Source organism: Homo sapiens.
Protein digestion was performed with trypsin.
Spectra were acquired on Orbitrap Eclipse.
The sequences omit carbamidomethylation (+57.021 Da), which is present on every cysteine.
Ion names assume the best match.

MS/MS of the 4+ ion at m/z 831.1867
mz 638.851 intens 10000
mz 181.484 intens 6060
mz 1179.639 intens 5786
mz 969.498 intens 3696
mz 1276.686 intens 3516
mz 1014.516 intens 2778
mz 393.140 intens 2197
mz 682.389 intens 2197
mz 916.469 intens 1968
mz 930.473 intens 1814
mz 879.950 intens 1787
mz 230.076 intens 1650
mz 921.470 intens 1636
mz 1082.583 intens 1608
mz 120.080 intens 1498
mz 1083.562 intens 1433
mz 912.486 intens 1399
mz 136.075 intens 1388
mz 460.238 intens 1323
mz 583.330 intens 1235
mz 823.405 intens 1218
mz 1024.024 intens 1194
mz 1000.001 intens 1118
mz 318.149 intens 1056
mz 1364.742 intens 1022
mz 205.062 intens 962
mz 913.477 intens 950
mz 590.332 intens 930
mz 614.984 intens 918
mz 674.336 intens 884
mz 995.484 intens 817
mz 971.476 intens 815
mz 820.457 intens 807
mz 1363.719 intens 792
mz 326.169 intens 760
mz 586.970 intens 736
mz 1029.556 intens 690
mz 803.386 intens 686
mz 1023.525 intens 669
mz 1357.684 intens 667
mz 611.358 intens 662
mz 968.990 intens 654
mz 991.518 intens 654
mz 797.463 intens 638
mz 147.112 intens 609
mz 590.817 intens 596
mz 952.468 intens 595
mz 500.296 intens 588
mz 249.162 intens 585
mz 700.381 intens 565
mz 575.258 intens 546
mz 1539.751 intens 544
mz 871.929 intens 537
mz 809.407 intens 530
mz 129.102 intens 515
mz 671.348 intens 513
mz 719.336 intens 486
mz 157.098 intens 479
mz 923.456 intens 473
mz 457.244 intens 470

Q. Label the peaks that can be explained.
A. y11^2+ 638.851, y10 1179.639, y8 969.498, y11 1276.686, b18-H2O^2+ 1014.516, b16^2+ 930.473, b15^2+ 879.950, b16-H2O^2+ 921.470, y9 1082.583, immonium F 120.080, y7 912.486, immonium Y 136.075, b14^2+ 823.405, b18^2+ isotope 1024.024, b3 318.149, b2 205.062, y10^2+ 590.332, b9 995.484, b17-NH3^2+ 971.476, y12 1363.719, b15^3+ 586.970, b18^2+ 1023.525, y17-H2O^2+ 968.990, y6 797.463, y1 147.112, y8-NH3 952.468, y1-H2O 129.102, y3 457.244

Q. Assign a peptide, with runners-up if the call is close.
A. GM(ox)LIAHLQDKFPDYLTVSPPIGDLQVFYK
Assignment confidence: 99%

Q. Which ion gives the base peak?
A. At m/z 638.851: y11^2+, corresponding to the last 11 residues (PPIGDLQVFYK), charge 2+.

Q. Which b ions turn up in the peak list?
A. b2, b3, b9, b14, b15, b16 and b18.

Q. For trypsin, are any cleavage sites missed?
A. 1, located after K10.